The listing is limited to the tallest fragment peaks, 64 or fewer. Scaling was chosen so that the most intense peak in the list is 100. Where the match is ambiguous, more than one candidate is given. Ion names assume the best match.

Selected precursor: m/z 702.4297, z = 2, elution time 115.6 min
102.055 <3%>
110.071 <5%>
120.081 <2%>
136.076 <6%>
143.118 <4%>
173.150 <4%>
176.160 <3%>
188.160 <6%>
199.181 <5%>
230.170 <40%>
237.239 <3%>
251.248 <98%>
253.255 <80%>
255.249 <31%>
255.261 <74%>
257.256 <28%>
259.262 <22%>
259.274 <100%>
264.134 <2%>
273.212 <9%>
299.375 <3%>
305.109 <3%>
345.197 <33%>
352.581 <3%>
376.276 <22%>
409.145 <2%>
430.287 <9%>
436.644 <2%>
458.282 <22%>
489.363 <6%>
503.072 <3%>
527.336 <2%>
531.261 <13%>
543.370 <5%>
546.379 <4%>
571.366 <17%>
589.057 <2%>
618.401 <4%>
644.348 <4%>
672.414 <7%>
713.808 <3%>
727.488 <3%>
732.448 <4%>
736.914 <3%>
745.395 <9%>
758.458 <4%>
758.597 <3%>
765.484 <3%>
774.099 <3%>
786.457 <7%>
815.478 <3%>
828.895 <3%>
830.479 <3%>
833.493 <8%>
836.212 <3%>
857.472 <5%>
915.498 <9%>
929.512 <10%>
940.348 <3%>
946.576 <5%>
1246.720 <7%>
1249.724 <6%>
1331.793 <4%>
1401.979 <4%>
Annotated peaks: y1 = 376.276, y2 = 489.363, y3 = 618.401, y4 = 732.448, y5 = 833.493, y6 = 946.576, b2 = 458.282, b3 = 571.366, b4 = 672.414, b5 = 786.457, b6 = 915.498, y5-18 = 815.478, a2 = 430.287, a3 = 543.370, a5 = 758.458, immonium E = 102.055, tag ion = 230.170
Best candidate: [TMT6plex]-IDLTNEIK[TMT6plex] [98%]
Formula: C57[13C]8H112N12[15N]2O19; Bonds covered: 6 of 7; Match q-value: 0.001; Source protein: RUN and FYVE domain-containing protein 4 (MGAL_10B087860, A0A8B6GC18); Protein's organism: Mytilus galloprovincialis

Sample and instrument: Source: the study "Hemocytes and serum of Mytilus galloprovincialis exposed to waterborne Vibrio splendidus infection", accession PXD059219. In terms of species, the sample is from Mytilus galloprovincialis. Cleavage enzyme: trypsin. Spectrometer: LTQ Orbitrap Elite.